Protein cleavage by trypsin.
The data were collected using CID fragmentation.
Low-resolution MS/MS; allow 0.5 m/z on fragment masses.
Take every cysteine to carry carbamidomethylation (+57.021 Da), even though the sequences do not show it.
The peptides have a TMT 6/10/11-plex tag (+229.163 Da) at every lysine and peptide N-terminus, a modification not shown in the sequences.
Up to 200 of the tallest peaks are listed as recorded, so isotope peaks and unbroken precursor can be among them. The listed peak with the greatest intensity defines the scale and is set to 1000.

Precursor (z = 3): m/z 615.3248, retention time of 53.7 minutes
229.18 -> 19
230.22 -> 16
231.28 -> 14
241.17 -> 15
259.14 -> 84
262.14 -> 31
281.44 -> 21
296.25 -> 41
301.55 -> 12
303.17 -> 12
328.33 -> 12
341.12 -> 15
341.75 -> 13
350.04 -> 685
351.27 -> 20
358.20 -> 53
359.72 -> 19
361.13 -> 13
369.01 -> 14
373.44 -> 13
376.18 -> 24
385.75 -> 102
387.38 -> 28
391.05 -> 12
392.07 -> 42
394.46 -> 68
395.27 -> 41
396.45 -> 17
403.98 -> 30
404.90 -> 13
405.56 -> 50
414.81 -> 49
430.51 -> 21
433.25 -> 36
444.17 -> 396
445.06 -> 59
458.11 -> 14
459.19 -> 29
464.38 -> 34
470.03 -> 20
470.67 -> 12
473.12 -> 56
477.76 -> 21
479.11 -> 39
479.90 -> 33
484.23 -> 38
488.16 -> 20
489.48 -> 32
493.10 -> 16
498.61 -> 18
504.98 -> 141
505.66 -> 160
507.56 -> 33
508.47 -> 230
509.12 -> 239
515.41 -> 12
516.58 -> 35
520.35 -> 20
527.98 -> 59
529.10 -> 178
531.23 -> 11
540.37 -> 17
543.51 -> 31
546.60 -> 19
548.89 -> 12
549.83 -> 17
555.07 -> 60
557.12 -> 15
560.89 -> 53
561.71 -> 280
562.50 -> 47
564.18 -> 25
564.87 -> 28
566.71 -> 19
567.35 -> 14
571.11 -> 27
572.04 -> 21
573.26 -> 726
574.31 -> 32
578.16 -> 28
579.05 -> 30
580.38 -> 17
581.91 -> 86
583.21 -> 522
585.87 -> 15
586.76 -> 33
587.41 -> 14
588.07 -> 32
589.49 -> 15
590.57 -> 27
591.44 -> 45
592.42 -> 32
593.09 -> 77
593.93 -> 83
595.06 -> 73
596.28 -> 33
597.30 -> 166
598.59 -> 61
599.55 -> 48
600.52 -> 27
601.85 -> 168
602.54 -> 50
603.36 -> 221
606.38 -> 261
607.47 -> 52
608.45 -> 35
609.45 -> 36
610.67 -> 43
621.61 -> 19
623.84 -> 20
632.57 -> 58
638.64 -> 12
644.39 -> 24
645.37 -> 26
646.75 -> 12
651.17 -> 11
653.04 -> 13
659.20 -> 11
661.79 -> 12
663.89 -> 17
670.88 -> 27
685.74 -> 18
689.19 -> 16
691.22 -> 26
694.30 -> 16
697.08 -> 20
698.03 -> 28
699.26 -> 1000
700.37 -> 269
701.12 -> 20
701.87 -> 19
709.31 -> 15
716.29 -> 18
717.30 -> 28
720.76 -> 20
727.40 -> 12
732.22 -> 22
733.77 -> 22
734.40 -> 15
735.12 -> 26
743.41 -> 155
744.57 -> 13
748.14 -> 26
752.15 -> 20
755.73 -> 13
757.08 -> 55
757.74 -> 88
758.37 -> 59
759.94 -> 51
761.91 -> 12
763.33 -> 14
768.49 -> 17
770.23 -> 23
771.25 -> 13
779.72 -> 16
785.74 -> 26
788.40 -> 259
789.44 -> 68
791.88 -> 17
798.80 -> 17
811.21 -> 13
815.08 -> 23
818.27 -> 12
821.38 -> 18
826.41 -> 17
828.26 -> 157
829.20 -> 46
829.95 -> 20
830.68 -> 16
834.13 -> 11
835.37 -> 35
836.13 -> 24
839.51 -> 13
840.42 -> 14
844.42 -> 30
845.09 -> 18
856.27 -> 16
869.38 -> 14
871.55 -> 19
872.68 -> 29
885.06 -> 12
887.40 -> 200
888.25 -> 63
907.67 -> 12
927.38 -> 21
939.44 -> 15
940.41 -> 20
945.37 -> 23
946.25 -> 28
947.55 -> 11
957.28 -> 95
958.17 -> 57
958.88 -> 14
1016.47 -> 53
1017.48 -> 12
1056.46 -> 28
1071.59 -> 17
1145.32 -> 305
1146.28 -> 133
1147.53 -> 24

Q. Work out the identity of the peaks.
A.
- y3 +TQR, 403.98
- y4 +T, 504.98
- y6 +PP, 699.26
- y6++, 350.04
- y7 +E, 828.26
- y8 +E, 957.28
- y9 +V, 1056.46
- y14++, 743.41
- b3 +EAV, 529.10
- b5 +ST, 717.30
- b6 +A, 788.40
- b7 +V, 887.40
- b7++, 444.17
- b8 +E, 1016.47
- b8++, 509.12
- b9 +E, 1145.32
- b9++, 573.26
- y6 isotope, 700.37
- b6 isotope, 789.44
- y7 isotope, 829.20
- b7 isotope, 888.25
- y8 isotope, 958.17
- b8 isotope, 1017.48
- b9 isotope, 1146.28

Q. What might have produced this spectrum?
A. {"EAVSTAVEEPPTTQR": "confident, 99%"}

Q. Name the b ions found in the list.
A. b3, b5, b6, b7, b8 and b9.

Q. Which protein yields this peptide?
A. Ankyrin-2 (Ank2, Q8C8R3, Mus musculus), residues 3173 to 3187.

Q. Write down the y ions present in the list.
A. y3, y4, y6, y7, y8, y9 and y14.